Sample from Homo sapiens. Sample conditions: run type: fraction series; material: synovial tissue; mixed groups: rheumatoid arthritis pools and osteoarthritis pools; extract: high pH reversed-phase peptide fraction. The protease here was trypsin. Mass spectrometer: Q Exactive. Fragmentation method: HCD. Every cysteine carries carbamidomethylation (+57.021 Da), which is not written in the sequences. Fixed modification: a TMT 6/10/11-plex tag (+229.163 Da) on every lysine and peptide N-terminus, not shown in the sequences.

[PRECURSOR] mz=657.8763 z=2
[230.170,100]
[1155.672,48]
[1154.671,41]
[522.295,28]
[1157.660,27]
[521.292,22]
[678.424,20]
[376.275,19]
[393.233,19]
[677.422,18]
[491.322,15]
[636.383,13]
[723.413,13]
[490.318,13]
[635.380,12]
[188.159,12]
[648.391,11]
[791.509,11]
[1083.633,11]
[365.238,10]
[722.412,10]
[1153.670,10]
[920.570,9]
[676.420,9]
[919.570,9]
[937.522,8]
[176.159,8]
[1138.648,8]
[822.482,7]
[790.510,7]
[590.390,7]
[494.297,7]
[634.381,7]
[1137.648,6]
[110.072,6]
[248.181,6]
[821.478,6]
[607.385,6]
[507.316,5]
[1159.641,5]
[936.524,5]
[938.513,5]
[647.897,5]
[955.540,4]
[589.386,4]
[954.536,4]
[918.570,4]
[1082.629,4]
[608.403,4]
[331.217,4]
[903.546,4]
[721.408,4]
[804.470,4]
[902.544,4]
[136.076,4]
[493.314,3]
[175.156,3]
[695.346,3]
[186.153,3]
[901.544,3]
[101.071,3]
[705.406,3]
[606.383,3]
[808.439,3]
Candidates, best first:
- TYNSIMK | 0.80
- something unlisted | 0.20
Observed mass: 1313.738 Da
Peak assignments: {"imm. Y": 136.076, "intact tag": 230.170, "b1+": 331.217, "y1+": 376.275, "y2+": 507.316, "b5+": 808.439, "y5+": 821.478}